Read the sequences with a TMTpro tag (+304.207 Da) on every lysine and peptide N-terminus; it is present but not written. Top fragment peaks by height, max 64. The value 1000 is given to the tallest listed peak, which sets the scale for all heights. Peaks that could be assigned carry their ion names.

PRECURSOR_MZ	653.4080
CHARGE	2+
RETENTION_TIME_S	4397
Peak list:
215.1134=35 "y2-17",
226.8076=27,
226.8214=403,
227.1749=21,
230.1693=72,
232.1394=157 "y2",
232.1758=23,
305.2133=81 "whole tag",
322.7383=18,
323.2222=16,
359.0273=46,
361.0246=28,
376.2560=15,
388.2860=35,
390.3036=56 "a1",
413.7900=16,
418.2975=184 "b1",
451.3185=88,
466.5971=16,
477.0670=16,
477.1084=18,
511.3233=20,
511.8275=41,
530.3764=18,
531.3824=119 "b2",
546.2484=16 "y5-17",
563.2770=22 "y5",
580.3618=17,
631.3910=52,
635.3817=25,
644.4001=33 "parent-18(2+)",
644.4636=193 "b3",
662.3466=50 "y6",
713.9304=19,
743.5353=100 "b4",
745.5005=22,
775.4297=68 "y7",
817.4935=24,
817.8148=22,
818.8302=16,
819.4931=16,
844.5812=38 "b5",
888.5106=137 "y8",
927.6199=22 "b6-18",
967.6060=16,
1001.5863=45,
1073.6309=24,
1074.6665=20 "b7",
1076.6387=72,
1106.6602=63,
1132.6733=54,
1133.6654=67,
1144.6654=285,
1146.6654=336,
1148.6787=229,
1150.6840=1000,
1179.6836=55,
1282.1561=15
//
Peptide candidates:
1) LLLVTTEGR (confidence 99%)
Mods: only the fixed ones; Molecular formula: C52[13C]7H105N13[15N]2O17; Calculated monoisotopic mass: 1304.7988 Da; Backbone bonds with an ion: 6 of 8; Observed mass: 1304.801 Da; Residues whose order the peaks leave open: T6-E7, G8-R9

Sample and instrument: The proteins had been digested by trypsin. Which instrument? Orbitrap Fusion Lumos.